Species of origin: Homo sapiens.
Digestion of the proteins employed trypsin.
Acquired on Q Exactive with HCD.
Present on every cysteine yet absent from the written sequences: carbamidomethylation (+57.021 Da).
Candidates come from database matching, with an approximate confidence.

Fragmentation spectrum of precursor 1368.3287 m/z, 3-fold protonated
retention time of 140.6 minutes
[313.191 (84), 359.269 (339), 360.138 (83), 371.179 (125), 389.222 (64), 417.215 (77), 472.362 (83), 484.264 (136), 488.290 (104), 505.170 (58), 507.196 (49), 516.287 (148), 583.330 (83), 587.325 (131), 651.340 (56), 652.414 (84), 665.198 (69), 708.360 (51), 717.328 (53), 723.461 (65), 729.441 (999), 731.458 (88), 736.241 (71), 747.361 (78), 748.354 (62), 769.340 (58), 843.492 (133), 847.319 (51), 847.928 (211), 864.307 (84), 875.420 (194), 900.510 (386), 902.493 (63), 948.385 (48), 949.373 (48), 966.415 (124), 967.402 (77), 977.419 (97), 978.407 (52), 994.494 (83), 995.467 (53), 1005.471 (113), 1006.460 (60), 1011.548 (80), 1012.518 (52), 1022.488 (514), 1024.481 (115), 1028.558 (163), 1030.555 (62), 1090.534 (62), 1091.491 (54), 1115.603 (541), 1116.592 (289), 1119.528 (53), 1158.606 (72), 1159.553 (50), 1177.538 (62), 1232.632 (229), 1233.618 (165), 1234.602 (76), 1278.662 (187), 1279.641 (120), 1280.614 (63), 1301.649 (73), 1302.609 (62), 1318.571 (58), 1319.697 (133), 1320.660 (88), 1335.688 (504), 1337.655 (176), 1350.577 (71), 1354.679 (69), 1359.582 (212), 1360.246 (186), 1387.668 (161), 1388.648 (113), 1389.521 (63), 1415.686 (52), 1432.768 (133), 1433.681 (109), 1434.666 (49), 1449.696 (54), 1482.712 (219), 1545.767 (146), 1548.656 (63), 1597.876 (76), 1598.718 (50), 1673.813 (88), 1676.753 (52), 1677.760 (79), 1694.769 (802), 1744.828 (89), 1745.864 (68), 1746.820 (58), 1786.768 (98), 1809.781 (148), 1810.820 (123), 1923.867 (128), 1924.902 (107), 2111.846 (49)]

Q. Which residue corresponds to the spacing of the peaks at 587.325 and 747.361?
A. The gap is 160.036, which matches cysteine (C) with carbamidomethylation, residue mass 160.031.

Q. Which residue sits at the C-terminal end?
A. That is lysine (K).

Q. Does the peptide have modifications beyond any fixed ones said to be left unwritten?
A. None.

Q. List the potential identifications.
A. GPVYVACQFPISLLQACSGMNDPDFGYSQGNPCILVK [high]

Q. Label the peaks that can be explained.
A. 359.27 [y3], 472.36 [y4], 729.44 [y6], 843.49 [y7], 900.51 [y8], 1028.56 [y9], 1115.60 [y10], 1278.66 [y11], 1335.69 [y12], 847.93 [y15++], 417.22 [b4], 516.29 [b5], 587.33 [b6], 747.36 [b7], 875.42 [b8], 1022.49 [b9], 1119.53 [b10], 1232.63 [b11], 1432.77 [b13], 1011.55 [y9-NH3], 1091.49 [y20-NH3++], 1005.47 [b9-NH3], 1301.65 [b12-H2O], 389.22 [a4], 488.29 [a5], 994.49 [a9], 313.19 [internal-LQA], 360.14 [internal-ACQ], 371.18 [internal-PCI], 484.26 [internal-PCIL], 583.33 [internal-PCILV], 652.41 [internal-PISLLQ]

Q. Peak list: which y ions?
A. y3, y4, y6, y7, y8, y9, y10, y11, y12 and y15.

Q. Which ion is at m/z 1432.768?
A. The ion observed at m/z 1432.768 is b13. It represents the first 13 residues (GPVYVACQFPISL), charge 1+.

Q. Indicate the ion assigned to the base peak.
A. That's y6 at m/z 729.441, in other words the last 6 residues (PCILVK), charge 1+.

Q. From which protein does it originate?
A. Sodium/potassium-transporting ATPase subunit beta-3 (ATP1B3, P54709), residues 138 to 174.